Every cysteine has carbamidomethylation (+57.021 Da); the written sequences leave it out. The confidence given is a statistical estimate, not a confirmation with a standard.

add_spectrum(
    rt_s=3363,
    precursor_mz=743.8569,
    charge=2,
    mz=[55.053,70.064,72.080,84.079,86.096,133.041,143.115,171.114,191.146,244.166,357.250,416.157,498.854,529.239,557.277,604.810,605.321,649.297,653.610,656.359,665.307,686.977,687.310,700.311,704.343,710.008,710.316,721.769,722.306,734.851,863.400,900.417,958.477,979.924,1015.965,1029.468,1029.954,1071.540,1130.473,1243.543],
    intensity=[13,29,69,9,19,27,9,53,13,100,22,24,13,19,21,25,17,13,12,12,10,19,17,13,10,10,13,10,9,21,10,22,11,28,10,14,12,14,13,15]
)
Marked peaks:
m/z 244.166: y2
m/z 357.250: y3
m/z 958.477: y8
m/z 1071.540: y9
m/z 604.810: y10^2
m/z 416.157: b3
m/z 529.239: b4
m/z 1130.473: b9
m/z 1243.543: b10
m/z 734.851: precursor-H2O^2
m/z 70.064: imm(P)
m/z 86.096: imm(L/I)
Candidates, best first:
  YDHIEDLEDIPK, good
Molecular formula: C66H99N15O24
Theoretical neutral mass: 1485.6987 Da
Bond coverage: 5 of 11
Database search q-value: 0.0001
Protein match: Inorganic pyrophosphatase (ppa, I3R2F0)
Measured neutral mass: 1485.699 Da
Stretches of unproven order: Y1-D2, E5-D9, P11-K12

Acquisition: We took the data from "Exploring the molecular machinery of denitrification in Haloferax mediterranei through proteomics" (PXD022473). The material is from Haloferax mediterranei ATCC 33500. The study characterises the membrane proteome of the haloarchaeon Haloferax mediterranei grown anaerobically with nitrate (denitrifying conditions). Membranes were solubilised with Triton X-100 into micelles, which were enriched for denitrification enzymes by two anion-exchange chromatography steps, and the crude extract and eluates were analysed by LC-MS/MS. Sample conditions: strain: R-4 (ATCC 33500); material: membrane fraction (detergent micelles); genotype: wild type; treatment: anaerobic with 50 mM nitrate (denitrifying); time: 6 days anaerobic incubation; medium: 20% salt water with 0.5% yeast extract; extract: Triton X-100 solubilised membrane proteins; method: reversed-phase peptide LC, positive ESI QTOF, Auto MS/MS. The proteins had been digested by trypsin. The data were collected using CID fragmentation.